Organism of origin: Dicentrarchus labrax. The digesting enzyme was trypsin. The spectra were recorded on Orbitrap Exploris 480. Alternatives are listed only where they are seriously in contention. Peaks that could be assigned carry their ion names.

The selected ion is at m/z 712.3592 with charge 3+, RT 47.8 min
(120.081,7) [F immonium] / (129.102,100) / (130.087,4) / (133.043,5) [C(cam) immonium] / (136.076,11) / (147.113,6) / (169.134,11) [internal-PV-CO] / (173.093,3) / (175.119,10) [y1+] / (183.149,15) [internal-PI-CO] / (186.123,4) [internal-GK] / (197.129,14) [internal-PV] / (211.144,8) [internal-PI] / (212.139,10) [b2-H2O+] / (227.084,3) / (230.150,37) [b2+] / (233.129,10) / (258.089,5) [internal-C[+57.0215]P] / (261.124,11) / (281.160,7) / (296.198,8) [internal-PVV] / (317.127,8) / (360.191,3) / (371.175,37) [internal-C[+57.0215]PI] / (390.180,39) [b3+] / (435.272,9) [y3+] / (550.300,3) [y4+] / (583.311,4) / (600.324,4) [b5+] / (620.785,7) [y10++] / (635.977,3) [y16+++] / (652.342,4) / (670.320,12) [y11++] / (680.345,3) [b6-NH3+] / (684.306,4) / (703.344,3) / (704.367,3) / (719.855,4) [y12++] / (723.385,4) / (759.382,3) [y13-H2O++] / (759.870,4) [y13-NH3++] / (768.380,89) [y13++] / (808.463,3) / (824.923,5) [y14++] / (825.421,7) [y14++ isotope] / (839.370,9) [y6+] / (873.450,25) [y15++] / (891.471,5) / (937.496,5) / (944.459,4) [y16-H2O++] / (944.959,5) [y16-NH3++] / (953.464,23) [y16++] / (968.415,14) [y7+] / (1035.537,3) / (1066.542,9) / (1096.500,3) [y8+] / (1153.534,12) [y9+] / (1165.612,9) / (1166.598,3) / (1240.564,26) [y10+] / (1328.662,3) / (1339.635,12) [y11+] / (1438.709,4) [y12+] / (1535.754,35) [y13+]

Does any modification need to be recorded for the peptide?
Yes, it carries carbamidomethylation on C3 and carbamidomethylation on C13.

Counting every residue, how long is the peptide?
The peptide is 18 residues long.

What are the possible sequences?
TKC[+57.0215]PIPVVSGKEC[+57.0215]EDIFR
How sure: 99%
Runners-up: -